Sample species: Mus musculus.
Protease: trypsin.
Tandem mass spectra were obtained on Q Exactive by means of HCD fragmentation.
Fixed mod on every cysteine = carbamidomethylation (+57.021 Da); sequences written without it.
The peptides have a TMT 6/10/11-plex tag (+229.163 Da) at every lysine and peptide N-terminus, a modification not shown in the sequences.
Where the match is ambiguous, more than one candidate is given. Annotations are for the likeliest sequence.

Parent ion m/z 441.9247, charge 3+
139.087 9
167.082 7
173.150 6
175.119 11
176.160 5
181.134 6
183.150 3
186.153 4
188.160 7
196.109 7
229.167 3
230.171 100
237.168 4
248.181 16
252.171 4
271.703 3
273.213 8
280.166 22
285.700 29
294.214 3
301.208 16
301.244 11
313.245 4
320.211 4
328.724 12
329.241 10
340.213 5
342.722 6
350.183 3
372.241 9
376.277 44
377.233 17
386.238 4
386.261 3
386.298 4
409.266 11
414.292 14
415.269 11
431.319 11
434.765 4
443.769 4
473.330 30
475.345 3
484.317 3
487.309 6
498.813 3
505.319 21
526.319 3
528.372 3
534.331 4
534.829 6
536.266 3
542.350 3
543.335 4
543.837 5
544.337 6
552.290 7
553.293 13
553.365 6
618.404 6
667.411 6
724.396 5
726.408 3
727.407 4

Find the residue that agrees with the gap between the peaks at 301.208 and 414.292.
The residue mass of leucine or isoleucine (L/I) is 113.084, which matches the gap of 113.084.

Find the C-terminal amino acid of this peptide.
Lysine, written K.

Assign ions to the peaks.
230.171 = tag ion | 376.277 = y1+ | 473.330 = y2+ | 285.700 = b3++ | 377.233 = b5-H3PO4++ | 301.208 = b1+ | 414.292 = b2+ | 409.266 = parent-H3PO4+++ | 273.213 = a1+ | 342.722 = b4++ | 553.365 = b3-NH3+ | 667.411 = b4-NH3+ | 237.168 = y2++ | 386.298 = a2+ | 542.350 = y3-H3PO4+

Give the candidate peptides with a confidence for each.
ALRNS(ph)PK
Probability correct: 99%

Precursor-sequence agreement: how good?
Expected m/z 441.9232; deviation +3.4 ppm.

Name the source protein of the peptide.
BRD4-interacting chromatin-remodeling complex-associated protein-like (Bicral, Q8CHH5), residues 972 to 978.

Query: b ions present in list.
b1, b2, b3 and b4.